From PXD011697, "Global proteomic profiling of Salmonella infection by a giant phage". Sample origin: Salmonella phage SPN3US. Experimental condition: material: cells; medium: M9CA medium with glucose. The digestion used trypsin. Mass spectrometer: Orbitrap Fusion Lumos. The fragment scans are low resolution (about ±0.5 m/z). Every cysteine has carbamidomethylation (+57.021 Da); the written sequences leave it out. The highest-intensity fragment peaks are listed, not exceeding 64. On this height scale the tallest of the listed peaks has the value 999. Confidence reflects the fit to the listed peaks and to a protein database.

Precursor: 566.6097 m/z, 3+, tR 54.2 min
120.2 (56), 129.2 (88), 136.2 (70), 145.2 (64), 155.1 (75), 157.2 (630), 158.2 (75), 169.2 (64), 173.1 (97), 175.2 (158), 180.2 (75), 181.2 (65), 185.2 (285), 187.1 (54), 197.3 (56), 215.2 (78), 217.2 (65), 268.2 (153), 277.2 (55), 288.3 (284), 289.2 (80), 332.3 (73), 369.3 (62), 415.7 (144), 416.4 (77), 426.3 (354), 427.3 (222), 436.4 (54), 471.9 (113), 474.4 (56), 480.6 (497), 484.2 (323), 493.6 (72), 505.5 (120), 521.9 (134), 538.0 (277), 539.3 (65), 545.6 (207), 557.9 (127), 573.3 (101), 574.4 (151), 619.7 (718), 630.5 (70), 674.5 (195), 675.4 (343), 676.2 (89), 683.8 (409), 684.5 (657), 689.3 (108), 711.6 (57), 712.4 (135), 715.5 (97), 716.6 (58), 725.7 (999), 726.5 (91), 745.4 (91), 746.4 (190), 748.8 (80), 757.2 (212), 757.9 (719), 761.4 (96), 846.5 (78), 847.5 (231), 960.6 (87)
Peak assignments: y1 +R at 175.2, y2 +L at 288.3, y4 +GE at 474.4, y5 +R at 630.5, y7++ +SL at 415.7, y8++ +E at 480.6, y9++ +D at 538.0, y10++ +Y at 619.7, y11++ +E at 683.8, y12++ +M[Oxidation] at 757.2, y12+++ at 505.5, b2 +AL at 185.2, b3 +M[Oxidation] at 332.3, a2 or y1-H2O at 157.2, imm Y at 136.2
Top candidate: ALM[Oxidation]EYDESLRGELR (very high)
PTMs: oxidation on M3 | Theoretical neutral mass: 1696.8090 Da | Precursor error: -1.0 ppm | Matched intensity: 34% | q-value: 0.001 | Order not fixed by the main ion series: A1-L2, S8-L9, G11-E12